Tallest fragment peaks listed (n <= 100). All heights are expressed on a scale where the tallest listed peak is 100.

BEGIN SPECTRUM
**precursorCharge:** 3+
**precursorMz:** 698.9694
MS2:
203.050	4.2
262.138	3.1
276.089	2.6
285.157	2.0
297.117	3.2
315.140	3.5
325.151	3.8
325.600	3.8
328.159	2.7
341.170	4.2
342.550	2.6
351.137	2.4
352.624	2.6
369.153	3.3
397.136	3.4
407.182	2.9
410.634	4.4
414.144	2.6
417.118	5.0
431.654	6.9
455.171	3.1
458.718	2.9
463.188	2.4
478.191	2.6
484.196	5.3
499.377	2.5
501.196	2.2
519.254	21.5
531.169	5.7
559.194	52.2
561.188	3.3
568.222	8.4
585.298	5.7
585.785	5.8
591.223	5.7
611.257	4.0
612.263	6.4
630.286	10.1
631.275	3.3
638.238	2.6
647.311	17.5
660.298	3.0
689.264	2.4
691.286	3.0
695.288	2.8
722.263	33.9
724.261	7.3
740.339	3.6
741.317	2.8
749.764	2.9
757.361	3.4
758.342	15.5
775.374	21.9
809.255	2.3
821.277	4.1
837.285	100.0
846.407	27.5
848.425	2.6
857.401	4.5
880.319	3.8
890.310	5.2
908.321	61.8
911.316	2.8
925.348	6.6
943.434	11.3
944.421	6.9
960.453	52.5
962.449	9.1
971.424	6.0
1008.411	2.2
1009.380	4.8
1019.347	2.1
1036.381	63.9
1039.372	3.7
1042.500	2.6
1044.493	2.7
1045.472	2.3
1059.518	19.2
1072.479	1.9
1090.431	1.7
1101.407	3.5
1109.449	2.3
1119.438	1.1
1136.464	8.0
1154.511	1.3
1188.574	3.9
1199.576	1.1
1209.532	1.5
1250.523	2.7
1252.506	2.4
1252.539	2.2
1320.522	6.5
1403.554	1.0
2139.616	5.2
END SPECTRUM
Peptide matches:
  M[Oxidation]E[Dehydrated]WNYDAQVNAQQWADK, probability 80%
  ME[Dehydrated]W[Oxidation]NYDAQVNAQQWADK, probability 5%
Positional isomers that this scan does not fully resolve.
Protein's organism: Mus musculus
What each peak is (best match): 262.138 is y2; 285.157 is VNA internal; 328.159 is AQQ internal; 478.191 is YDAQ internal; 519.254 is y4; 559.194 is b4; 585.785 is y10-NH3++; 630.286 is y5-NH3; 647.311 is y5; 722.263 is b5; 757.361 is y6-H2O; 758.342 is y6-NH3; 775.374 is y6; 837.285 is b6; 846.407 is y7; 890.310 is b7-H2O; 908.321 is b7; 960.453 is y8; 1019.347 is b8-NH3; 1036.381 is b8; 1042.500 is y9-NH3; 1059.518 is y9; 1320.522 is b11

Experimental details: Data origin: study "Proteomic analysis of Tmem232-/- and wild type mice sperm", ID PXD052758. Organism(s): Mus musculus. Conditions of this sample: material: sperm from caudal epididymis; time: 8 weeks old; multiplexed genotypes: Tmem232 knockout and wild type. The digestion used trypsin. The measurements were made on timsTOF Pro. Where isotope peaks gave a fragment's charge, it was converted to its singly charged m/z.